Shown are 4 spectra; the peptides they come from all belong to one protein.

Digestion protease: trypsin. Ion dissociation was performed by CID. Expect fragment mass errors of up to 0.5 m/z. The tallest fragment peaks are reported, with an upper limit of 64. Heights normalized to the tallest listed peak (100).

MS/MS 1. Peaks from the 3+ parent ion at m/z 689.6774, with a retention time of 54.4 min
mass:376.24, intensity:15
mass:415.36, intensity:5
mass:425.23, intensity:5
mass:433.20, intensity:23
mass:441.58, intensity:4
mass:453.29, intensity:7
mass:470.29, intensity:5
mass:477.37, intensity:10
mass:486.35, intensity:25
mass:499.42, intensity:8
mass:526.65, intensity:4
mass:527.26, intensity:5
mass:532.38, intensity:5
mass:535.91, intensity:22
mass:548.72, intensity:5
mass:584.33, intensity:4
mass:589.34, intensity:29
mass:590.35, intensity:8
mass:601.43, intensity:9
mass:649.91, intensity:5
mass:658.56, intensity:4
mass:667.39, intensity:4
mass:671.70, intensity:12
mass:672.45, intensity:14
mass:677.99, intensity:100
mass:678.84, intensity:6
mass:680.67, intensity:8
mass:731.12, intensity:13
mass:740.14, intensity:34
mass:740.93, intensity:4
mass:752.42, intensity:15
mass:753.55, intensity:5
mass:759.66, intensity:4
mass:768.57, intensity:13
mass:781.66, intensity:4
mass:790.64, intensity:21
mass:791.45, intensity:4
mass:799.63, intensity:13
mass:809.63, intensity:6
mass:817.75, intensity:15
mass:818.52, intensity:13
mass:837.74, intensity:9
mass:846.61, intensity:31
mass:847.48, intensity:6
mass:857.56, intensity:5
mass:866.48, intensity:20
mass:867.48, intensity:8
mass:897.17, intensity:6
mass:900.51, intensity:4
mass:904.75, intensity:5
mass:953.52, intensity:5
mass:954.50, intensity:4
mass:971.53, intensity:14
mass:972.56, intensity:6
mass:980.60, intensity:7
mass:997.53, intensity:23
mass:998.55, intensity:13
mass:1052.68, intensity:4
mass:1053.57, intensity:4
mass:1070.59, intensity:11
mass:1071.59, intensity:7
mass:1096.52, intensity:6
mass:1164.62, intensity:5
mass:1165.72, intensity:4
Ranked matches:
#1 QIDITNSQAVMNYGVGTQK 0.99
Explained peaks: y3+ (376.24), y4+ (433.20), b4-NH3+ (453.29), b4+ (470.29), b9-H2O++ (477.37), b9++ (486.35), y9++ (499.42), y5+ (532.38), b10++ (535.91), y10++ (548.72), y11++ (584.33), y6+ (589.34), y6+ iso1 (590.35), b11++ (601.43), b6-H2O+ (667.39), b13-H2O++ (731.12), b13++ (740.14), y7+ (752.42), y7+ iso1 (753.55), b14++ (768.57), y15-H2O++ (790.64), y15++ (799.63), b15++ (817.75), b16++ (846.61), y8+ (866.48), y8+ iso1 (867.48), b8+ (900.51), b9-H2O+ (953.52), b9+ (971.53), b9+ iso1 (972.56), y9+ (997.53), y9+ iso1 (998.55), b10+ (1070.59), b10+ iso1 (1071.59), y10+ (1096.52)

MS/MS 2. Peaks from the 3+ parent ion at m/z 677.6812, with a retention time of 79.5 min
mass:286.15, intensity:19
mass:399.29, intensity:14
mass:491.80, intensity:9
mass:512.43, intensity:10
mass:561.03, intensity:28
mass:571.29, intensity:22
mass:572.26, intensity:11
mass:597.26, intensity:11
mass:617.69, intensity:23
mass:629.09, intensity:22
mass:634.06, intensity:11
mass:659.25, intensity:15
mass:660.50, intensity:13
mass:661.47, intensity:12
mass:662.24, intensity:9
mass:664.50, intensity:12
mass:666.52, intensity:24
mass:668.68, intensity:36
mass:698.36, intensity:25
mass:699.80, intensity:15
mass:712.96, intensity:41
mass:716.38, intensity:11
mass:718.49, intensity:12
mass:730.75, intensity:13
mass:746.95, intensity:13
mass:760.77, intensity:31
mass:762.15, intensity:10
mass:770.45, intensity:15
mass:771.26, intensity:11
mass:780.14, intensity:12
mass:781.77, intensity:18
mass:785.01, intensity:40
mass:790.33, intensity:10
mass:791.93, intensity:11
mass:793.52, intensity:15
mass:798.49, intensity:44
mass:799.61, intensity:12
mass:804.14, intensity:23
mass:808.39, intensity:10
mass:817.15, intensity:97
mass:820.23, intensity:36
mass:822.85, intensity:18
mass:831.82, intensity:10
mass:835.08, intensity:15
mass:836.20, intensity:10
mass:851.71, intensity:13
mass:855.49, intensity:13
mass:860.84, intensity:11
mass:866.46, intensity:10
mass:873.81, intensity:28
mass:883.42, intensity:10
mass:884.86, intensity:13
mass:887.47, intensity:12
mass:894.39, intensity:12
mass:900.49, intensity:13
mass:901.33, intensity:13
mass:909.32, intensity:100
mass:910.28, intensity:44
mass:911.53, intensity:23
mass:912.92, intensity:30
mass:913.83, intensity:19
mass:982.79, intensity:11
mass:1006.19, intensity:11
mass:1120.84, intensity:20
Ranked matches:
#1 DVALLDQMYALNLNYFK 0.99
Explained peaks: b3+ (286.15), b4+ (399.29), y8++ (491.80), b10++ (561.03), y4+ (571.29), y4+ iso1 (572.26), y12++ (760.77), y6+ (798.49), y6+ iso1 (799.61), y13++ (817.15), y14++ (873.81), y15++ (909.32), y7+ (911.53)

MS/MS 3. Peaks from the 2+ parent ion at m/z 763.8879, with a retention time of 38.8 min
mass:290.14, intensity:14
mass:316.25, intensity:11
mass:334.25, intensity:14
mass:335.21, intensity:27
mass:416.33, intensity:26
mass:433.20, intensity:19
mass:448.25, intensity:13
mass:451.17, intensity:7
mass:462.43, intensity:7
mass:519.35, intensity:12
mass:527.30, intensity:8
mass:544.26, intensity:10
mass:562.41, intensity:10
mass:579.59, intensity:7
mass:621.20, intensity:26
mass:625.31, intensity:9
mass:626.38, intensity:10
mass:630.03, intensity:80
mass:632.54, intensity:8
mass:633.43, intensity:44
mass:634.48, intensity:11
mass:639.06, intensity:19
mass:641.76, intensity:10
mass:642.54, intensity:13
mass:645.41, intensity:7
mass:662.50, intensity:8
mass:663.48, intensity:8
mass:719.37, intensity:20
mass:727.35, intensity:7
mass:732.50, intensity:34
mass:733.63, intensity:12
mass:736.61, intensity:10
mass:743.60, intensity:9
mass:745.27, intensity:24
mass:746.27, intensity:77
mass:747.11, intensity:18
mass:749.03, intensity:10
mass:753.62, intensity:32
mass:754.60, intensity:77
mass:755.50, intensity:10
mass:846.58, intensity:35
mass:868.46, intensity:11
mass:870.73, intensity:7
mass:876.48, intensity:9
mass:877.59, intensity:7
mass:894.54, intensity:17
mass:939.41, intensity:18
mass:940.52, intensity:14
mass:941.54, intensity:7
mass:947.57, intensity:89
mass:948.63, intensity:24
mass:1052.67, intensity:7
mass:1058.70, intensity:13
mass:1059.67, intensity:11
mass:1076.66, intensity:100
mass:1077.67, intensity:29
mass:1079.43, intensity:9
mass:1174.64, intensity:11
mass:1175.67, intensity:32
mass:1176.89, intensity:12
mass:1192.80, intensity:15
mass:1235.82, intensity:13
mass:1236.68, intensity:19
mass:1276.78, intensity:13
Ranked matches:
#1 YSTVETNVNAITSK 0.99
Explained peaks: b3-H2O+ (334.25), y3+ (335.21), b4-H2O+ (433.20), y4+ (448.25), b4+ (451.17), y5+ (519.35), b5-H2O+ (562.41), y11-H2O++ (579.59), y12-H2O++ (630.03), y6+ (633.43), y6+ iso1 (634.48), y12++ (639.06), y7+ (732.50), y7+ iso1 (733.63), prec-H2O++ (754.60), y8+ (846.58), b8-H2O+ (876.48), b8+ (894.54), y9+ (947.57), y9+ iso1 (948.63), y10+ (1076.66), y10+ iso1 (1077.67), b10+ (1079.43), b11-H2O+ (1174.64), y11+ (1175.67), y12+ (1276.78)

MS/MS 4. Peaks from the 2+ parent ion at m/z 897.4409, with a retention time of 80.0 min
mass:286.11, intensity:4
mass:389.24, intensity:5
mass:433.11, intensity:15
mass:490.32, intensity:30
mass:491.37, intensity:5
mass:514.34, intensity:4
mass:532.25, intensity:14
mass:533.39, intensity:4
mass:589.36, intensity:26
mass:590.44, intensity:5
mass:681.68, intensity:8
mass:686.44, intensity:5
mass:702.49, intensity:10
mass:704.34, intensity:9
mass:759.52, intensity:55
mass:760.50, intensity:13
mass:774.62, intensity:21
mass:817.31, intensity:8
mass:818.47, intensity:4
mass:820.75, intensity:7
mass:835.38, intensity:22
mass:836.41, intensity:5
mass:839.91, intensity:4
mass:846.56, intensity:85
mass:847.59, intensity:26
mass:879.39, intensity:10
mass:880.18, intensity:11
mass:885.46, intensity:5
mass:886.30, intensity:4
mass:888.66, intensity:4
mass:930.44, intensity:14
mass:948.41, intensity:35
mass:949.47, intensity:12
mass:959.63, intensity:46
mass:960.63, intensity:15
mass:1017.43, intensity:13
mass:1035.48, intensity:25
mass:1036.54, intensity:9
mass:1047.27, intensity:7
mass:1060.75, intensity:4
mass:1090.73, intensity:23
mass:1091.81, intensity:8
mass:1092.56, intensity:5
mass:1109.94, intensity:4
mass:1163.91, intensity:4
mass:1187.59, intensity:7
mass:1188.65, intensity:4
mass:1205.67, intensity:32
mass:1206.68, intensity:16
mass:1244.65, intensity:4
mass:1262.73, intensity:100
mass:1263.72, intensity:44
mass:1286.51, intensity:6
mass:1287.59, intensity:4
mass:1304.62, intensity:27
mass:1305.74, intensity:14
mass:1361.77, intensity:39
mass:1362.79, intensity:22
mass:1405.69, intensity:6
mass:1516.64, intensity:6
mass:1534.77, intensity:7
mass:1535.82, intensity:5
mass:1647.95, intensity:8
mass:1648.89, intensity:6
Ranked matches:
#1 DMGEVGDMLSGLVTELK 0.99
Explained peaks: b3-H2O+ (286.11), y3+ (389.24), b4+ (433.11), y4+ (490.32), y4+ iso1 (491.37), b5-H2O+ (514.34), b5+ (532.25), b5+ iso1 (533.39), y5+ or b6+ (589.36), b7-H2O+ (686.44), y6+ (702.49), b7+ (704.34), y7+ (759.52), y7+ iso1 (760.50), y15++ (774.62), b8-H2O+ (817.31), b8-H2O+ iso1 (818.47), b8+ (835.38), b8+ iso1 (836.41), y16++ (839.91), y8+ (846.56), y8+ iso1 (847.59), prec-H2O++ (888.66), b9-H2O+ (930.44), b9+ (948.41), b9+ iso1 (949.47), y9+ (959.63), y9+ iso1 (960.63), b10-H2O+ (1017.43), b10+ (1035.48), b10+ iso1 (1036.54), y10+ (1090.73), y10+ iso1 (1091.81), b11+ (1092.56), y11+ (1205.67), y11+ iso1 (1206.68), y12-H2O+ (1244.65), y12+ (1262.73), y12+ iso1 (1263.72), b13-H2O+ (1286.51), b13-H2O+ iso1 (1287.59), b13+ (1304.62), b13+ iso1 (1305.74), y13+ (1361.77), y13+ iso1 (1362.79), b14+ (1405.69), b15-H2O+ (1516.64), b15+ (1534.77), b15+ iso1 (1535.82), b16+ (1647.95), b16+ iso1 (1648.89)

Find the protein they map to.
Uncharacterized conserved protein YaaN involved in tellurite resistance (SAMN02745229_02829, A0A1M5ZYL4, Butyrivibrio fibrisolvens).

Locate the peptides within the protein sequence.
QIDITNSQAVMNYGVGTQK (65-83), DMGEVGDMLSGLVTELK (100-116), YSTVETNVNAITSK (145-158), DVALLDQMYALNLNYFK (169-185).

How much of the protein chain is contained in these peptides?
covered=67; length=389 residues; coverage=17%